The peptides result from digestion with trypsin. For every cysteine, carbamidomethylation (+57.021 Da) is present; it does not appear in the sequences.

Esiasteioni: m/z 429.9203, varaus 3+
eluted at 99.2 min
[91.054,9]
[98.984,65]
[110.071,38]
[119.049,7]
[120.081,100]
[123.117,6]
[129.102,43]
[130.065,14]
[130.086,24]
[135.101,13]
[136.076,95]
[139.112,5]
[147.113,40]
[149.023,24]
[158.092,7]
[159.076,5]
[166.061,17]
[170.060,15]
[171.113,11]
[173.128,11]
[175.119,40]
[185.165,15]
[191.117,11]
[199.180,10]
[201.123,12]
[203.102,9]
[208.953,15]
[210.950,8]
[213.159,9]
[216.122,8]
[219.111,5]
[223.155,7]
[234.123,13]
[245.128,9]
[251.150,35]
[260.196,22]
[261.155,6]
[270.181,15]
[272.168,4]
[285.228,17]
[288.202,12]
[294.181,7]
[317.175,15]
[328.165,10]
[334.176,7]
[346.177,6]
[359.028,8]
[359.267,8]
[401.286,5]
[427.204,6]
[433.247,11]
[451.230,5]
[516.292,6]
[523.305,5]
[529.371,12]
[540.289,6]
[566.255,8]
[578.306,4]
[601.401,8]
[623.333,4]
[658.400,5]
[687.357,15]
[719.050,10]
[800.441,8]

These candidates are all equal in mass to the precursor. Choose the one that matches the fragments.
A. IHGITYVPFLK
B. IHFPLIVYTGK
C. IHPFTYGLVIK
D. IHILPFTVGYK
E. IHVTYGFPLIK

C = IHPFTYGLVIK.

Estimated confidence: 0.99
Explained peaks:
- y1+, 147.113
- y2+, 260.196
- y3+, 359.267
- y5+, 529.371
- b2+, 251.150
- y1-H2O+, 129.102
- y1-NH3+, 130.086
- b5-H2O+, 578.306
- a2+, 223.155
- internal-GLV, 270.181
- internal-PFT-H2O, 328.165
- internal-YGL, 334.176
- internal-PFT, 346.177
- internal-YGLV, 433.247
- imm(H), 110.071
- imm(F), 120.081
- imm(Y), 136.076